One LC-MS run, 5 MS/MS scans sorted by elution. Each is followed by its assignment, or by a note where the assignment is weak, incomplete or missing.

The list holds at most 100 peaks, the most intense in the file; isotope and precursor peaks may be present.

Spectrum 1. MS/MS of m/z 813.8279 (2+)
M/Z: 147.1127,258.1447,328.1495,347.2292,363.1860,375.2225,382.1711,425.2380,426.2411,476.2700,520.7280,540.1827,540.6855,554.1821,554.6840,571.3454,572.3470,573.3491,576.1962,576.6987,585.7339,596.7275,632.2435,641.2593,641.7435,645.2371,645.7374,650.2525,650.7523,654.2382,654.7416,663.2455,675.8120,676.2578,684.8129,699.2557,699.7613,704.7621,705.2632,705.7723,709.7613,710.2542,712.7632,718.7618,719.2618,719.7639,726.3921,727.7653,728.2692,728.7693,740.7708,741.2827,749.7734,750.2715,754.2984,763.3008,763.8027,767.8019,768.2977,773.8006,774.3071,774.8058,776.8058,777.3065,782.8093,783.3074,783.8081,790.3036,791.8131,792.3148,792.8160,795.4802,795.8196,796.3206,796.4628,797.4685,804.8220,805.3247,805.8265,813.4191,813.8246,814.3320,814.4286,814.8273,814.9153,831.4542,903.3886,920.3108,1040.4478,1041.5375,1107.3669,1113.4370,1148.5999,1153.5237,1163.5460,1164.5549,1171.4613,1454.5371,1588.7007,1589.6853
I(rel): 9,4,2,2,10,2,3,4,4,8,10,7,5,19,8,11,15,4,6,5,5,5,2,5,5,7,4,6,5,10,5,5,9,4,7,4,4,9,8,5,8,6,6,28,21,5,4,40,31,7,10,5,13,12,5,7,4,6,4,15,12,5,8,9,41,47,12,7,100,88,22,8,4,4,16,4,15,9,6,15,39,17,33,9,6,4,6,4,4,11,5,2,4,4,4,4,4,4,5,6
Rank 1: TPEEGGYSYEISEK, carrying a calcium ion in place of two protons (+37.947 Da) at an undetermined site, 40%; or anything else, 60%
Peak identities: 147.1127: y1 | 258.1447: y2-H2O | 328.1495: b3 | 363.1860: y3 | 476.2700: y4 | 585.7339: y10²⁺ | 641.7435: y11-NH3²⁺ | 650.2525: y11²⁺ | 650.7523: y11²⁺ 13C | 754.2984: y13-H2O²⁺ | 763.3008: y13²⁺ | 763.8027: y13²⁺ 13C | 804.8220: precursor-H2O²⁺ | 805.3247: precursor-H2O²⁺ 13C | 805.8265: precursor-H2O²⁺ 13C2 | 813.8246: precursor²⁺ | 814.3320: precursor²⁺ 13C | 814.8273: precursor²⁺ 13C2 | 1113.4370: y9

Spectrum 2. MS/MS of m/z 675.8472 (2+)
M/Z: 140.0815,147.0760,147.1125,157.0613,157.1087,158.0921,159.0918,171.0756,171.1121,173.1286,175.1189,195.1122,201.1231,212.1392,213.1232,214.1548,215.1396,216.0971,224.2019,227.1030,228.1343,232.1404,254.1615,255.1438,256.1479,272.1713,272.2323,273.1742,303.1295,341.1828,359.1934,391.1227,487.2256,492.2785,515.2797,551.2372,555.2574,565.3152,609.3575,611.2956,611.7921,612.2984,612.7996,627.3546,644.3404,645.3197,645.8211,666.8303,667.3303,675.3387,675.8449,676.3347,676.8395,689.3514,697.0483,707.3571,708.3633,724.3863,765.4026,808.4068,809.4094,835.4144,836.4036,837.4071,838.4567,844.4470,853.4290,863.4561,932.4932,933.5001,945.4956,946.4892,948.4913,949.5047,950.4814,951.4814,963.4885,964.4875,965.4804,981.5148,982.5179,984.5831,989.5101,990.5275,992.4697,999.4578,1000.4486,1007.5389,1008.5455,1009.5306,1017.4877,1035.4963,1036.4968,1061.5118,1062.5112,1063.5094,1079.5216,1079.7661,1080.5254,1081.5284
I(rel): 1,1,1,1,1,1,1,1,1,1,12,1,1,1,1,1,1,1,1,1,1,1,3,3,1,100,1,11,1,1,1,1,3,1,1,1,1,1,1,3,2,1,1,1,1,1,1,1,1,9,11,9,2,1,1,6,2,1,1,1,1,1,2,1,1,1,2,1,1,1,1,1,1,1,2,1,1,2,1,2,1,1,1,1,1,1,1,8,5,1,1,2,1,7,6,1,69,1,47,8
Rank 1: ELLTLDEKDPR, carrying a sodium ion in place of a proton (+21.982 Da) at an undetermined site, 90%
Peak identities: 157.1087: y1-H2O | 158.0921: y1-NH3 | 175.1189: y1 | 215.1396: a2 | 254.1615: y2-H2O | 255.1438: y2-NH3 | 256.1479: y2-NH3 13C | 272.1713: y2 | 273.1742: y2 13C | 341.1828: internal-KDP | 644.3404: y5 | 675.8449: precursor²⁺ | 689.3514: b6-H2O | 707.3571: b6 | 708.3633: b6 13C | 808.4068: a7 | 809.4094: a7 13C | 836.4036: b7 | 837.4071: b7 13C | 946.4892: b8-H2O | 964.4875: b8 | 1061.5118: b9-H2O | 1062.5112: b9-H2O 13C | 1063.5094: b9-H2O 13C2 | 1079.5216: b9 | 1080.5254: b9 13C | 1081.5284: b9 13C2

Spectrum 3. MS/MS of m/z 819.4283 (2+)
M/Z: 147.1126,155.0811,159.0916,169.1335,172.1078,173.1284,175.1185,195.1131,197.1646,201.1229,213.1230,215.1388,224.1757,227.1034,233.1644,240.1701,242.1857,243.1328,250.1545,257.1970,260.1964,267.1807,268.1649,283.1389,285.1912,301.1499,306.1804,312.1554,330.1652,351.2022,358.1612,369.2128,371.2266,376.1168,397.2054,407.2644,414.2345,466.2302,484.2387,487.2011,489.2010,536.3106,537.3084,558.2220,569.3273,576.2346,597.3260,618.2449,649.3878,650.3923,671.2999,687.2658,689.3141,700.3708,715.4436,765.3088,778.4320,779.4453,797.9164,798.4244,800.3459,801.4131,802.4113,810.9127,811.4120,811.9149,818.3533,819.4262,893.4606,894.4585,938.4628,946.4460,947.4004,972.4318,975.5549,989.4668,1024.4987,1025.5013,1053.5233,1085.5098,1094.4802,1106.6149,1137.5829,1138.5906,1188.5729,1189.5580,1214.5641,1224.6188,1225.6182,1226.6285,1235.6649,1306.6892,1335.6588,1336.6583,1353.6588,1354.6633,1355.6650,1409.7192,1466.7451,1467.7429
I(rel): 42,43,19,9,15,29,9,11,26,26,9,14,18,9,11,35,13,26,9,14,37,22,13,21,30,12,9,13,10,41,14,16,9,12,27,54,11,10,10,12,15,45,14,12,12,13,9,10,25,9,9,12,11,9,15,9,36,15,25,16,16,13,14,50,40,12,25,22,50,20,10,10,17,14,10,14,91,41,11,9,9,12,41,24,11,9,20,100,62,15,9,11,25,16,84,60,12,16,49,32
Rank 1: (carb)-KIESLMDEIEFLK, 90%
Mods: carbamylation on the N-terminus; Intensity explained: 68%; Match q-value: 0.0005; Residues the ladder does not order: none
Peak identities: 147.1126: y1 | 172.1078: b1 | 173.1284: internal-SL-CO | 201.1229: internal-SL | 215.1388: internal-IE-CO | 242.1857: y2-H2O | 243.1328: internal-IE | 257.1970: a2 | 260.1964: y2 | 267.1807: b2-H2O | 268.1649: b2-NH3 | 285.1912: b2 | 312.1554: internal-IES-H2O | 330.1652: internal-IES | 358.1612: internal-DEI | 376.1168: internal-MDE | 397.2054: b3-NH3 | 407.2644: y3 | 414.2345: b3 | 484.2387: b4-NH3 | 487.2011: internal-DEIE | 489.2010: internal-LMDE | 536.3106: y4 | 597.3260: b5-NH3 | 649.3878: y5 | 650.3923: y5 13C | 778.4320: y6 | 810.9127: precursor-NH3²⁺ | 811.4120: precursor-NH3²⁺ 13C | 811.9149: precursor-NH3²⁺ 13C2 | 819.4262: precursor²⁺ | 893.4606: y7 | 894.4585: y7 13C | 972.4318: b8-NH3 | 989.4668: b8 | 1024.4987: y8 | 1025.5013: y8 13C | 1085.5098: b9-NH3 | 1137.5829: y9 | 1138.5906: y9 13C | 1214.5641: b10-NH3 | 1224.6188: y10 | 1225.6182: y10 13C | 1226.6285: y10 13C2 | 1335.6588: y11-H2O | 1336.6583: y11-H2O 13C | 1353.6588: y11 | 1354.6633: y11 13C | 1355.6650: y11 13C2 | 1466.7451: y12 | 1467.7429: y12 13C

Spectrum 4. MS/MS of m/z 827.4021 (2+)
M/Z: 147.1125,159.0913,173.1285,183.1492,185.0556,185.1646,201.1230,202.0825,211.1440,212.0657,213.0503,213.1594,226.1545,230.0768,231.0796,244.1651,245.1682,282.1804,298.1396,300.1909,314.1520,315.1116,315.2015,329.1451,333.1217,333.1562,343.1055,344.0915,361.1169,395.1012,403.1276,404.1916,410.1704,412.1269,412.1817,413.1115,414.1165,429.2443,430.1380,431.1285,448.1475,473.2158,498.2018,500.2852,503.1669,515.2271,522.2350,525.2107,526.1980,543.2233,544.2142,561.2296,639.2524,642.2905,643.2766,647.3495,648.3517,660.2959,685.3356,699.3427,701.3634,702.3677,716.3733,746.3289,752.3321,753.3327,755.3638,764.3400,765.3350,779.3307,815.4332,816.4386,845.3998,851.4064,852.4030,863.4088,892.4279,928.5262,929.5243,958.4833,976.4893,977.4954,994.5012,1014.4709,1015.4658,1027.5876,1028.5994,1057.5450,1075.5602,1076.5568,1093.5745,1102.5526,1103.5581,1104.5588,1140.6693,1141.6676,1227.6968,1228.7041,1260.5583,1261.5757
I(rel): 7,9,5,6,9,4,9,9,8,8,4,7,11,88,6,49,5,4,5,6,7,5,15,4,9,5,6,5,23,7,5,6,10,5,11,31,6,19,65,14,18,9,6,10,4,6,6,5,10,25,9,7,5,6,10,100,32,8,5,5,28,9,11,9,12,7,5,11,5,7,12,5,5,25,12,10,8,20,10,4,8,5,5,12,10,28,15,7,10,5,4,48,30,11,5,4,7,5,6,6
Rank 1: DNMSIVLVC(diox)FANAPK, 90%
Mods: dioxidation on C9; Intensity explained: 48%; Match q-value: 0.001; Residues the ladder does not order: D1-N2, L7-C9
Peak identities: 147.1125: y1 | 173.1285: internal-SI-CO | 185.1646: internal-IV-CO | 201.1230: internal-SI | 202.0825: a2 | 212.0657: b2-H2O | 213.0503: b2-NH3 | 213.1594: internal-IV | 226.1545: y2-H2O | 230.0768: b2 | 231.0796: b2 13C | 244.1651: y2 | 245.1682: y2 13C | 282.1804: internal-SIV-H2O | 300.1909: internal-SIV | 315.2015: y3 | 333.1217: a3 | 333.1562: internal-FAN | 343.1055: b3-H2O | 344.0915: b3-NH3 | 361.1169: b3 | 404.1916: internal-FANA | 429.2443: y4 | 430.1380: b4-H2O | 448.1475: b4 | 500.2852: y5 | 543.2233: b5-H2O | 561.2296: b5 | 642.2905: b6-H2O | 643.2766: b6-NH3 | 647.3495: y6 | 648.3517: y6 13C | 660.2959: b6 | 994.5012: y9 | 1093.5745: y10

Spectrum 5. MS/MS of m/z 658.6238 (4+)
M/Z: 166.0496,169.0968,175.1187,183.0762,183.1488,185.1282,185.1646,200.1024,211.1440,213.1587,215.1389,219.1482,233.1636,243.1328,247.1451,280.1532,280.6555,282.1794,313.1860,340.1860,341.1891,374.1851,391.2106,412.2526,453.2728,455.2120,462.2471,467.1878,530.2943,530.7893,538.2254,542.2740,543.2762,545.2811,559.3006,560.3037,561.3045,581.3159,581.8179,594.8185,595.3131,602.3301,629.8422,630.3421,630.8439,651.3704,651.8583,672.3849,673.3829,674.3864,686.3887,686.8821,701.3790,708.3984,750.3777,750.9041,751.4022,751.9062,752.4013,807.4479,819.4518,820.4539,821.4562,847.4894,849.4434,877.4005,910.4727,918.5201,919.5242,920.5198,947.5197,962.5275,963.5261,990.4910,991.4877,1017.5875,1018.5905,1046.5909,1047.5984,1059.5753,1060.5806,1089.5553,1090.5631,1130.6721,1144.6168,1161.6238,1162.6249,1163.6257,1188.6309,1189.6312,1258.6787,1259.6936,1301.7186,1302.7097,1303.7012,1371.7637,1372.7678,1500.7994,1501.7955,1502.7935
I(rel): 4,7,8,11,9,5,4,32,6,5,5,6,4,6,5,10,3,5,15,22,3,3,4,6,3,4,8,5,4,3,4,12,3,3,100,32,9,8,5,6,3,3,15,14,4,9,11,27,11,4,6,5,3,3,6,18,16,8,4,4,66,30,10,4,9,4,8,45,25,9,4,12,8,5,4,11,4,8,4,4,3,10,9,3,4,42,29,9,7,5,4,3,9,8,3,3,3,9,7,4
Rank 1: AQLVVIAHDVDPIELVVFLPALCR with an M+1 precursor, 99%
Mods: none; Intensity explained: 81%; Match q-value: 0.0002; Residues the ladder does not order: A1-Q2, V5-D9, L22-C23
Peak identities: 169.0968: internal-PA | 175.1187: y1 | 183.0762: b2-NH3 | 183.1488: internal-PI-CO | 185.1282: internal-IA | 185.1646: internal-LV-CO | 200.1024: b2 | 211.1440: internal-PI | 213.1587: internal-LV | 215.1389: internal-IE-CO | 219.1482: internal-VF-CO | 243.1328: internal-IE | 247.1451: internal-VF | 280.1532: y5²⁺ | 280.6555: y5²⁺ 13C | 282.1794: internal-LPA | 313.1860: b3 | 340.1860: internal-PIE | 341.1891: internal-PIE 13C | 374.1851: y3-NH3 | 391.2106: y3 | 412.2526: b4 | 453.2728: internal-PIEL | 455.2120: internal-DPIE | 462.2471: y4 | 467.1878: internal-HDVD | 542.2740: y5-NH3 | 543.2762: y5-NH3 13C | 559.3006: y5 | 560.3037: y5 13C | 561.3045: y5 13C2 | 581.3159: b11²⁺ | 581.8179: b11²⁺ 13C | 629.8422: b12²⁺ | 630.3421: b12²⁺ 13C | 630.8439: b12²⁺ 13C2 | 672.3849: y6 | 673.3829: y6 13C | 674.3864: y6 13C2 | 686.3887: b13²⁺ | 750.9041: b14²⁺ | 751.4022: b14²⁺ 13C | 751.9062: b14²⁺ 13C2 | 752.4013: b14²⁺ 13C3 | 807.4479: b15²⁺ | 819.4518: y7 | 820.4539: y7 13C | 821.4562: y7 13C2 | 918.5201: y8 | 919.5242: y8 13C | 920.5198: y8 13C2 | 947.5197: b9 | 1017.5875: y9 | 1018.5905: y9 13C | 1046.5909: b10 | 1047.5984: b10 13C | 1130.6721: y10 | 1161.6238: b11 | 1162.6249: b11 13C | 1163.6257: b11 13C2 | 1258.6787: b12 | 1371.7637: b13 | 1372.7678: b13 13C | 1500.7994: b14 | 1501.7955: b14 13C | 1502.7935: b14 13C2

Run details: The sample material stems from Rattus norvegicus. Experimental condition: material: beta cell line (insulinoma cells); extract: anti-FLAG co-immunoprecipitate, on-bead tryptic digest. Digest: trypsin. MS/MS on Q Exactive, fragmentation by HCD.